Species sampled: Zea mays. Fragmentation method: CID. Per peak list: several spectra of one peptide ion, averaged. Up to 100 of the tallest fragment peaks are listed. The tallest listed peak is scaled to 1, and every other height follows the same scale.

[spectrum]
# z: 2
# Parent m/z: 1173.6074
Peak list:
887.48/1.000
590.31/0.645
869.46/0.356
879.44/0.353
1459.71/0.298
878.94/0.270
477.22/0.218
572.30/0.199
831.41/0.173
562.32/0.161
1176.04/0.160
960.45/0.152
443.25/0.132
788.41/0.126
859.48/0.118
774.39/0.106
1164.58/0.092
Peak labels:
* 887.48 = b8
* 590.31 = b5
* 869.46 = b8-H2O
* 879.44 = y17++ iso1
* 1459.71 = y14
* 878.94 = y17++
* 477.22 = y4
* 572.30 = b5-H2O
* 831.41 = y8
* 562.32 = a5
* 960.45 = y9
* 788.41 = b7
* 859.48 = a8
* 774.39 = y7
* 1164.58 = parent-H2O++
First choice: LFSLEPTVPSTTIEGPTVQSDK, good, 90%
PTMs: none | Calculated mass: 2345.2002 Da